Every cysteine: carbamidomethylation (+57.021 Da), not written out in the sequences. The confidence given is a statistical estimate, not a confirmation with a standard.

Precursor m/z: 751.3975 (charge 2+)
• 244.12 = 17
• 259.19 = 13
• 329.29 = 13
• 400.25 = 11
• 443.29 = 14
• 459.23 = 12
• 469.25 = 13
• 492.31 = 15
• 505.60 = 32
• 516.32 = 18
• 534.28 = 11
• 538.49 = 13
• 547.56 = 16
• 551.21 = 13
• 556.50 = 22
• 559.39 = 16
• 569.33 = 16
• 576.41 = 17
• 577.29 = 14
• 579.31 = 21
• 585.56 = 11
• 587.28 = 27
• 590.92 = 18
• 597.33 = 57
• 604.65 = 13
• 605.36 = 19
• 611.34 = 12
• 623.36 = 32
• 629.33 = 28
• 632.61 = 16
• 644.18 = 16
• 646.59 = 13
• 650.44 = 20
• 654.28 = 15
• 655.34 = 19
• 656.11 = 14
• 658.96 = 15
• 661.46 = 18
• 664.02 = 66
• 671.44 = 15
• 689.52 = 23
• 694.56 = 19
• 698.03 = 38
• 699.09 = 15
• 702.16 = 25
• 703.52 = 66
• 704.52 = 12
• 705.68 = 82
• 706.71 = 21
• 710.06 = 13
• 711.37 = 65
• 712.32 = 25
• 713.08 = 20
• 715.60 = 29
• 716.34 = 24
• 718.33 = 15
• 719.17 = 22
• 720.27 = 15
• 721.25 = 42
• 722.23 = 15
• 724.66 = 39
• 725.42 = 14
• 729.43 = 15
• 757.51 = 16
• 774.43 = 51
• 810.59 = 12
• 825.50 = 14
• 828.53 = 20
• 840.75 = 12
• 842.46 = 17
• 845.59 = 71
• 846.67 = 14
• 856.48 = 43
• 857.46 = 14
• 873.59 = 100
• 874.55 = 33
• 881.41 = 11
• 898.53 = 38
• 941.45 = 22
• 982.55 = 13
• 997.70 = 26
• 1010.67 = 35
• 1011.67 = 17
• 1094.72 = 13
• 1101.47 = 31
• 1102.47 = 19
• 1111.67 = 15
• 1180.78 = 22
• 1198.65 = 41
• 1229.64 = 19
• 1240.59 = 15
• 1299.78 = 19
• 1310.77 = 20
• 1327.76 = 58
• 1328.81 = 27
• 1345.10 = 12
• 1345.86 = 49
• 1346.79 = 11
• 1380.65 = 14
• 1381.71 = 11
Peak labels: 492.31 y4; 556.50 y10^2 or b10^2; 576.41 a5; 587.28 b5-NH3; 611.34 y5-H2O; 629.33 y5; 661.46 b6; 757.51 b7-NH3; 774.43 b7; 856.48 b8-NH3; 857.46 b8-NH3 13C; 873.59 b8; 874.55 b8 13C; 898.53 y8; 997.70 y9; 1010.67 b9; 1011.67 b9 13C; 1111.67 y10 or b10; 1198.65 y11; 1327.76 b12; 1328.81 b12 13C; 1345.86 y12; 1346.79 y12 13C
Proposed sequence: RFSNVGLVHTSER
Confidence: near certain
Could also be: -
Modifications: none
Molecular formula: C64H104N22O20
Theoretical neutral mass: 1500.7797 Da
Intensity explained: 30%
Bond coverage: 9 of 12
Neutral mass: 1500.780 Da
Residues whose order the peaks leave open: S3-N4, T10-E12

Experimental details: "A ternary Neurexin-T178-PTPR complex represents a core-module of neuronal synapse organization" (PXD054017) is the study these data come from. Species in the dataset: Mus musculus and Rattus norvegicus. Recorded for this sample: material: brain membrane fraction; treatment: affinity purification with anti-RTN4R; method: Orbitrap Elite, CID top10. Enzyme: trypsin. Expect fragment mass errors of up to 0.5 m/z.